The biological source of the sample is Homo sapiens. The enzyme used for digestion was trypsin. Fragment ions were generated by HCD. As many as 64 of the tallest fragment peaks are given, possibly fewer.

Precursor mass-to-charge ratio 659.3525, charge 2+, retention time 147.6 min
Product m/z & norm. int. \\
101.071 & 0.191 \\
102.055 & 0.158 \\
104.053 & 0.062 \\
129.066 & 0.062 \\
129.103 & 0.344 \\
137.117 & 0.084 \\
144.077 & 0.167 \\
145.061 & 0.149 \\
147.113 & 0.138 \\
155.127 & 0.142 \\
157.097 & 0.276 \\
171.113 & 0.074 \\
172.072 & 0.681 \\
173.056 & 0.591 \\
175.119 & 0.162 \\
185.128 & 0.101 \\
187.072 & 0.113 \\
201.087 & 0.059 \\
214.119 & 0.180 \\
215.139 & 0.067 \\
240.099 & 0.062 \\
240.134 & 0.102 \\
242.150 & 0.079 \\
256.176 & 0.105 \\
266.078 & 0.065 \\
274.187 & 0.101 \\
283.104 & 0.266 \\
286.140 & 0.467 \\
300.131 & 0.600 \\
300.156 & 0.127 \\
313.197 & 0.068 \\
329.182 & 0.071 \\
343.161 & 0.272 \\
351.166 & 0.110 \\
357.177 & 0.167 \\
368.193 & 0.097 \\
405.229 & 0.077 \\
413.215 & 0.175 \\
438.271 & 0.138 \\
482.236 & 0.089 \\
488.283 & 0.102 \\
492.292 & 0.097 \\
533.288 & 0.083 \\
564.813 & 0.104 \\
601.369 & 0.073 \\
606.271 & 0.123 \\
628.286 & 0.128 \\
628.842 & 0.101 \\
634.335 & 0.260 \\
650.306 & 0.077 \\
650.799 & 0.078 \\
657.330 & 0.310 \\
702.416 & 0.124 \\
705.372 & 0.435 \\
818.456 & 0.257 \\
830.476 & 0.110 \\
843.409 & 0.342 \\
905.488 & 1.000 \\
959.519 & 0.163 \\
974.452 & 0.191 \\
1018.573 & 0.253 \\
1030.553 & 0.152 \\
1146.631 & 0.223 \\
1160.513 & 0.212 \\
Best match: [+43.0058]-QQISLATQMVR, 99%
Modified residues: carbamylation on the N-terminus; Molecular formula: C54H96N18O18S; Monoisotopic mass: 1316.6871 Da; Mass error: +2.6 ppm; Protein's organism: Homo sapiens; Neutral mass: 1316.690 Da
Explained peaks: immonium Q (101.071); immonium M (104.053); a1 (144.077); b1 (172.072); y1 (175.119); internal LA (185.128); internal QI (242.150); y2-H2O (256.176); y2 (274.187); b2-NH3 (283.104); b2 (300.131); internal QIS (329.182); y3 (405.229); b3 (413.215); b4-H2O (482.236); y4 (533.288); y10-H2O(2+) (564.813); y5 (634.335); y6 (705.372); y7 (818.456); y8 (905.488); y9 (1018.573); y10 (1146.631)